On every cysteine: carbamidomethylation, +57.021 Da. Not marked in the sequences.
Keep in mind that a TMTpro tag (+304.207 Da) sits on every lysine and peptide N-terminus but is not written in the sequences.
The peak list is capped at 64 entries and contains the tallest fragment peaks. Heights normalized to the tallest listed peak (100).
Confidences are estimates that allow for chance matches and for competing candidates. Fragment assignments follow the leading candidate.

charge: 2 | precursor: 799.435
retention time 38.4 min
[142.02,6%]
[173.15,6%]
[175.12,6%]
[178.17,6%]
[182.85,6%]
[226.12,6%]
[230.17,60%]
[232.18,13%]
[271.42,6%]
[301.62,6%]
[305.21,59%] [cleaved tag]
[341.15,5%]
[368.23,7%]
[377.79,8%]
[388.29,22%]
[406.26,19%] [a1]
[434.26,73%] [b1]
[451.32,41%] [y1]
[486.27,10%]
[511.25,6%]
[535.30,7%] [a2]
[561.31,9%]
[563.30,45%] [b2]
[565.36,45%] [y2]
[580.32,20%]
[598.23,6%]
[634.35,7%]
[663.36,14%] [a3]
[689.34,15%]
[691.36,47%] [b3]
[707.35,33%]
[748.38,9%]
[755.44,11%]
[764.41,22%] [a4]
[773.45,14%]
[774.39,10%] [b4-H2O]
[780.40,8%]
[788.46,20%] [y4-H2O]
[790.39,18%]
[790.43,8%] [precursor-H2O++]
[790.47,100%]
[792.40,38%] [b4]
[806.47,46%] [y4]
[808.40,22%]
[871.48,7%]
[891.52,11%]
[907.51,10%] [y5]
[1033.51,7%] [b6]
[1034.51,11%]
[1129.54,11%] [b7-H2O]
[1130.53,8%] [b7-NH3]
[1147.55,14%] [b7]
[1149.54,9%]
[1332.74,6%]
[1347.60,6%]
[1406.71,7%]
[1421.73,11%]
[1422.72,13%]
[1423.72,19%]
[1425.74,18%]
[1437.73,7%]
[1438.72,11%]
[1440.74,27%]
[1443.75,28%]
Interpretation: EEQTP(+15.99)QNK (prob. 65%)

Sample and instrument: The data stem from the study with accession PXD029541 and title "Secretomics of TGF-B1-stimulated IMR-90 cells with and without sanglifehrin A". Source organism: Homo sapiens. Conditioned medium (secretome) of IMR-90 fibroblasts; trypsin digestion, TMT labelling, pooling and fractionation; LC-MS/MS on an Orbitrap Fusion Lumos. The sample: strain: IMR-90; material: lung fibroblast culture supernatant (secretome); method: TMT multiplexed, Orbitrap Fusion Lumos; extract: tryptic peptides. Protease: trypsin.